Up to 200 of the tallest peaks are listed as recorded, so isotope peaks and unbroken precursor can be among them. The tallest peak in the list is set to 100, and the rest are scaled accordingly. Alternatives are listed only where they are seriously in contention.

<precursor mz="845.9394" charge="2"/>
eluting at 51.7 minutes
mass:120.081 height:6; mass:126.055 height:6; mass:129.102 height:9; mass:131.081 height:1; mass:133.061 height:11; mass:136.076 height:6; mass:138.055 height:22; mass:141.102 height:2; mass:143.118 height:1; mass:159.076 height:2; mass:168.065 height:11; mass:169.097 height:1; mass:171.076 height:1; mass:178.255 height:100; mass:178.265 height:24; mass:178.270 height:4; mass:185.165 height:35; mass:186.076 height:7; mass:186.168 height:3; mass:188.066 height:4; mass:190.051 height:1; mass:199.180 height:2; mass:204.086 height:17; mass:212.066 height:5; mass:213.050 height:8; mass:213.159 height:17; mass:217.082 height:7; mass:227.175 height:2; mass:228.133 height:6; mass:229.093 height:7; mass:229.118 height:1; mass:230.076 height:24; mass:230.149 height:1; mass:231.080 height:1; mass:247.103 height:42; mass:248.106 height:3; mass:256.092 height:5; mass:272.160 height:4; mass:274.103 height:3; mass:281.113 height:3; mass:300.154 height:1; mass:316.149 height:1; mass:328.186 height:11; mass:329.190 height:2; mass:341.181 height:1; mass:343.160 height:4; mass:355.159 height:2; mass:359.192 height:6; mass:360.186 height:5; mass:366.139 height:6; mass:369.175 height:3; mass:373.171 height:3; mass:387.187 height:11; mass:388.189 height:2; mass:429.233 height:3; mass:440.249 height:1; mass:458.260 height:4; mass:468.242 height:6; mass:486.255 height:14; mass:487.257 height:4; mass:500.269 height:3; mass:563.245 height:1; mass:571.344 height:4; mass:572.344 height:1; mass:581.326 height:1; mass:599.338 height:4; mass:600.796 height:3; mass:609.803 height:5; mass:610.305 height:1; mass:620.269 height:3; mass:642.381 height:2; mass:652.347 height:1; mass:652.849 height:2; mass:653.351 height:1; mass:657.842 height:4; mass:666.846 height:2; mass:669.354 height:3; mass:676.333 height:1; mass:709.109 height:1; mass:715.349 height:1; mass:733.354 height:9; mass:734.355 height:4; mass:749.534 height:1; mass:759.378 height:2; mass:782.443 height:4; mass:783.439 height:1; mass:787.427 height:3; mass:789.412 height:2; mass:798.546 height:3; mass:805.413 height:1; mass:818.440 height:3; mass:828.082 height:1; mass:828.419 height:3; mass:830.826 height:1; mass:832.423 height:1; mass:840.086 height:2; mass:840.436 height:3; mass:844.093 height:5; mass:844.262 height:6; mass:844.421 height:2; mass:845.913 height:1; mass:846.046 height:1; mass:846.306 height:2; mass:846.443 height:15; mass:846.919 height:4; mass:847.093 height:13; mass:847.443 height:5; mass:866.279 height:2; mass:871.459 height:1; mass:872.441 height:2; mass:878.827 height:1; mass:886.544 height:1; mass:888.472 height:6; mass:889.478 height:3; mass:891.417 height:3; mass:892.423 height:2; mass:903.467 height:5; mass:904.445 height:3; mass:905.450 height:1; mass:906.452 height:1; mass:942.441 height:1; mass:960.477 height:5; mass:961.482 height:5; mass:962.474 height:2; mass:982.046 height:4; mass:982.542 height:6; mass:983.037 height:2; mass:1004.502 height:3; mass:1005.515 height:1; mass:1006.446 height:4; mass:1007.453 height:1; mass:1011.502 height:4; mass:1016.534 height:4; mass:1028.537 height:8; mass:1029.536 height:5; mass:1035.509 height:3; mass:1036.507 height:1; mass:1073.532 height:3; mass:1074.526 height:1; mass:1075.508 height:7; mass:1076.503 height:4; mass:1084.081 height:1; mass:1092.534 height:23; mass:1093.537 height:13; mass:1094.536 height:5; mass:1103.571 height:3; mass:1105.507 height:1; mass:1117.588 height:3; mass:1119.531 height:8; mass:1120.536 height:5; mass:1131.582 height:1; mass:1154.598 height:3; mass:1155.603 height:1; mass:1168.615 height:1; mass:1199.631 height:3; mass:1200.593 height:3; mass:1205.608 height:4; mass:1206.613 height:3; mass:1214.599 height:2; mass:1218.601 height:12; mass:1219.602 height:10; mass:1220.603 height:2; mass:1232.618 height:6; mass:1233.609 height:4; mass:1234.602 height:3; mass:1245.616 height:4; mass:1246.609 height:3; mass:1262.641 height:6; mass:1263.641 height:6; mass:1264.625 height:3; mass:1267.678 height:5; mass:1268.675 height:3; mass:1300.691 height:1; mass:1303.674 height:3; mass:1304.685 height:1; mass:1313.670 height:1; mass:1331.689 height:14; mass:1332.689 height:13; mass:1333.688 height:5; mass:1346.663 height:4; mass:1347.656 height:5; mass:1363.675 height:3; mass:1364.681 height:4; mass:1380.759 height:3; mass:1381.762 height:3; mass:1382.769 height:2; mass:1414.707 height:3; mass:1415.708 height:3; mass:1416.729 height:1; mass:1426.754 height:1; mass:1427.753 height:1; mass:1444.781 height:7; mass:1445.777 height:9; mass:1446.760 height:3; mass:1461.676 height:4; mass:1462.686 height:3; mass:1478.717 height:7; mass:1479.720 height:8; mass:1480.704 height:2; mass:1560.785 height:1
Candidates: {"IVDTGIGM[+15.9949]TKADLINN": 0.75, "LVDTGIGM[+15.9949]TKADLINN": 0.25}
The I/L forms fit the peaks equally well.
Observed mass: 1689.864 Da
Ions assigned, taking the likeliest candidate:
  247.103 y(2)
  185.165 a(2)
  230.076 y(2)-NH3
  1092.534 y(10)
  213.159 b(2)
  1331.689 b(13)
  486.255 b(5)
  1332.689 b(13) isotope
  1093.537 y(10) isotope
  1218.601 b(12)
  328.186 b(3)
  133.061 y(1)
  387.187 internal DTGI
  1219.602 b(12) isotope
  1445.777 b(14) isotope
  1479.720 y(14) isotope
  1028.537 y(10)-CH4SO
  1075.508 y(10)-NH3
  1444.781 b(14)
  229.093 y(2)-H2O
  1478.717 y(14)
  1262.641 y(12)
  228.133 internal GIG
  888.472 y(8)
  468.242 b(5)-H2O
  1263.641 y(12) isotope
  1029.536 y(10)-CH4SO isotope
  609.803 b(12)++
  1333.688 b(13) 2nd isotope
  1267.678 b(13)-CH4SO
  256.092 internal DTG-H2O
  1094.536 y(10) 2nd isotope
  360.186 y(3)
  1347.656 y(13)-NH3 isotope
  571.344 a(6)
  1076.503 y(10)-NH3 isotope
  487.257 b(5) isotope
  1346.663 y(13)-NH3
  458.260 a(5)
  343.160 y(3)-NH3
  272.160 internal TGI
  1461.676 y(14)-NH3
  599.338 b(6)
  1205.608 y(11)
  1245.616 y(12)-NH3
  1364.681 y(13) isotope
  657.842 b(13)-NH3++
  1154.598 b(12)-CH4SO
  1268.675 b(13)-CH4SO isotope
  1206.613 y(11) isotope
  186.168 a(2) isotope
  1415.708 y(14)-CH4SO isotope
  274.103 internal DTG
  904.445 b(9)
  1414.707 y(14)-CH4SO
  429.233 b(4)
  787.427 y(7)
  1363.675 y(13)
  373.171 internal VDTG
  1246.609 y(12)-NH3 isotope
  1035.509 y(9)
  1103.571 b(11)
  600.796 b(12)-H2O++
  248.106 y(2) isotope
  889.478 y(8) isotope
  1200.593 b(12)-H2O
  1462.686 y(14)-NH3 isotope
  388.189 internal DTGI isotope
  329.190 b(3) isotope
  1220.603 b(12) 2nd isotope
  1155.603 b(12)-CH4SO isotope
  1036.507 y(9) isotope
  1313.670 b(13)-H2O
  1427.753 b(14)-NH3
  316.149 internal VDT
  581.326 b(6)-H2O
  610.305 b(12)++ isotope
  871.459 y(8)-NH3
  906.452 b(9) 2nd isotope
  300.154 internal ADL
  905.450 b(9) isotope
  1426.754 b(14)-H2O
  231.080 y(2)-NH3 isotope
  572.344 a(6) isotope

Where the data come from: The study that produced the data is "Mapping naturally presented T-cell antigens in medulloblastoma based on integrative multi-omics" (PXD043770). Species of origin: Homo sapiens. Recorded for this sample: material: brain tumor tissue; clinical group: medulloblastoma; extract: HLA class II immunoprecipitation (Tü39 and L243). Digestion protocol: none (no protease). Tandem mass spectra were obtained on Orbitrap Fusion Lumos by means of HCD fragmentation.